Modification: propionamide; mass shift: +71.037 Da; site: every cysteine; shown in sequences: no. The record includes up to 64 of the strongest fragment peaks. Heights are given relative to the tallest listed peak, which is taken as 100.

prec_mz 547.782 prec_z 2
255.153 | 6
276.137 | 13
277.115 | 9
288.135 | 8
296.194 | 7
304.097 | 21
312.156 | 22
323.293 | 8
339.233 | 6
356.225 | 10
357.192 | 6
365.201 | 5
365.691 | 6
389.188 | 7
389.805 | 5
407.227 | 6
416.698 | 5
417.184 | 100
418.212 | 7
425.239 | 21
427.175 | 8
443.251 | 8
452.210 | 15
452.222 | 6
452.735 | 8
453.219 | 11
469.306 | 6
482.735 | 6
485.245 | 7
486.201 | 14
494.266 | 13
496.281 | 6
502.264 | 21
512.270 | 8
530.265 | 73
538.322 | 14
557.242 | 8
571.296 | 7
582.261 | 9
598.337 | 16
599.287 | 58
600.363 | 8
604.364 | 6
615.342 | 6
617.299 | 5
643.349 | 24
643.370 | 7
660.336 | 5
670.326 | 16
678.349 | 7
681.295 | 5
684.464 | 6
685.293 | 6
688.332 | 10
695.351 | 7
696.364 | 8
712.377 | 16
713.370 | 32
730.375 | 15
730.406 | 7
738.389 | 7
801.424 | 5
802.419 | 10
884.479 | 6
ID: LCELLSAQF
Match confidence: secure
Calculated monoisotopic mass: 1093.5478 Da
Intensity explained: 36%
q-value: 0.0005
Taxon: Homo sapiens
Observed mass: 1093.549 Da
Fragment annotation: 417.184 = b3, 530.265 = b4, 643.349 = b5, 712.377 = b6-H2O, 452.210 = y4, 730.375 = b6, 276.137 = y2-H2O, 277.115 = y2-NH3, 288.135 = b2, 443.251 = internal-ELLS, 389.188 = a3, 801.424 = b7

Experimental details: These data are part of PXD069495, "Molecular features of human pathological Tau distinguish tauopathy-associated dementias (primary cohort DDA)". The sample was sourced from Homo sapiens. Sample conditions: material: cerebral cortex; clinical group: chronic traumatic encephalopathy; extract: sarkosyl-insoluble fraction. The digest was prepared with trypsin. Run on timsTOF Pro.